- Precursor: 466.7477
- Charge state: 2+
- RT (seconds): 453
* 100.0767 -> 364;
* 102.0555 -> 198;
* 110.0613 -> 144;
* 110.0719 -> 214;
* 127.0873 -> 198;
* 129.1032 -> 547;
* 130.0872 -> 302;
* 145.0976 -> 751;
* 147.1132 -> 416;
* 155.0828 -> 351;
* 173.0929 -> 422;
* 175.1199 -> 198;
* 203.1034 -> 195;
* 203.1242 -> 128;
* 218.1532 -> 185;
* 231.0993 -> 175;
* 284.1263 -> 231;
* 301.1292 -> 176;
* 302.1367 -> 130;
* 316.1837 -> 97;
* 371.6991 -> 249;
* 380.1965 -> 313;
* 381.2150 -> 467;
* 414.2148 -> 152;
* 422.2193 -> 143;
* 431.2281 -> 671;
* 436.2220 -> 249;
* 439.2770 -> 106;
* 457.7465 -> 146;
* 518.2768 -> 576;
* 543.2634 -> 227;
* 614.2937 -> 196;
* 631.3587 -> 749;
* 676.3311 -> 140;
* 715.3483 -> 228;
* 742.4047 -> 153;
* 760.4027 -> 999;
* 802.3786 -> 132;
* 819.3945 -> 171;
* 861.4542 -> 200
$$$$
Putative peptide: ATELHYAK
Certainty: almost certain
PTMs: none; Molecular formula: C42H65N11O13; Bond coverage: 7 of 7; Source protein: Alpha/beta hydrolase (C3Y92_16170, A0A4V0YR61); Location: 163-170; Observed mass: 931.481 Da; Residues whose order the peaks leave open: none
Assignments: {"760.4027": "y6", "145.0976": "a2", "631.3587": "y5", "431.2281": "y7++", "518.2768": "y4", "129.1032": "y1-H2O", "381.2150": "y3", "173.0929": "b2", "147.1132": "y1", "155.0828": "b2-H2O", "380.1965": "internal ELH", "130.0872": "y1-NH3", "371.6991": "y6-H2O++", "284.1263": "b3-H2O", "715.3483": "b6", "543.2634": "internal ELHY", "110.0719": "H immonium", "861.4542": "y7", "102.0555": "E immonium", "203.1034": "internal TE-CO", "218.1532": "y2", "301.1292": "internal HY", "231.0993": "internal TE", "414.2148": "internal LHY", "457.7465": "parent-H2O++", "422.2193": "y7-H2O++", "302.1367": "b3", "316.1837": "y5++"}

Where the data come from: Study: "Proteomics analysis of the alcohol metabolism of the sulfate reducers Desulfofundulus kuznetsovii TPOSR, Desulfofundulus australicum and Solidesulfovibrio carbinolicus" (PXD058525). Sample conditions: material: cells; genotype: wild type; treatment: electron donor: ethanol; dose: 20 mM; medium: sulfate basal medium with cobalt and vitamin B12; time: mid-exponential phase. Digest: trypsin. Acquisition details: instrument Orbitrap Exploris 480, fragmentation HCD.